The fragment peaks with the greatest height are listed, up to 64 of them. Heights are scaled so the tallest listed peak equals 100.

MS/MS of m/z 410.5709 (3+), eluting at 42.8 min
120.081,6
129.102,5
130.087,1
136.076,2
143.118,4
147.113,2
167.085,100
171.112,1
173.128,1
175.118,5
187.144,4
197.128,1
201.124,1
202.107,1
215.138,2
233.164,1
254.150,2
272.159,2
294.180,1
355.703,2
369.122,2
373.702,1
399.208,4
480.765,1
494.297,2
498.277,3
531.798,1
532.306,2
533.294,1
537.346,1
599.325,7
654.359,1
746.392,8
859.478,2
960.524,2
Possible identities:
  VGITLFTVSHR (prob. 99%)
Elemental formula: C56H92N16O15; Monoisotopic mass: 1228.6928 Da; Bond coverage: 7 of 10; Protein's organism: Homo sapiens; Observed mass: 1228.691 Da; Residues whose order the peaks leave open: V1-I3, S9-H10
Explained peaks: 746.39 is y(6), 599.33 is y(5), 120.08 is immonium F, 175.12 is y(1), 129.10 is a(2), 399.21 is y(3), 498.28 is y(4), 859.48 is y(7), 272.16 is internal GIT, 254.15 is internal GIT-H2O, 960.52 is y(8), 480.77 is y(8)++, 373.70 is y(6)++

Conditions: The biological material was derived from Homo sapiens. Proteolysis: trypsin. Spectra were recorded on Orbitrap Fusion Lumos using HCD fragmentation.